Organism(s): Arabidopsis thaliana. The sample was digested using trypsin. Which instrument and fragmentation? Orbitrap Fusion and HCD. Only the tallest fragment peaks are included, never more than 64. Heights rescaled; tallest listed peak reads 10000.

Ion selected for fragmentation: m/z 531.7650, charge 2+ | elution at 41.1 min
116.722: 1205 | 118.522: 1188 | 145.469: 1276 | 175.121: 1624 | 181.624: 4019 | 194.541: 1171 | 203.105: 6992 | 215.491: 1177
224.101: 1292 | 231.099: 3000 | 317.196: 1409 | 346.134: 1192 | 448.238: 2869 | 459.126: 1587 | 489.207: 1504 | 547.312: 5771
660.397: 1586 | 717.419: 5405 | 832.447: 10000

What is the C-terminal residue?
R, that is, arginine.

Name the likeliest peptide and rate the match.
TEDGLVMAAR
Estimated probability: 99%

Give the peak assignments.
ion	m/z
y1	175.121
y3	317.196
y4	448.238
y5	547.312
y6	660.397
y7	717.419
y8	832.447
b2	231.099
b3	346.134
a2	203.105

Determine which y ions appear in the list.
y1, y3, y4, y5, y6, y7 and y8.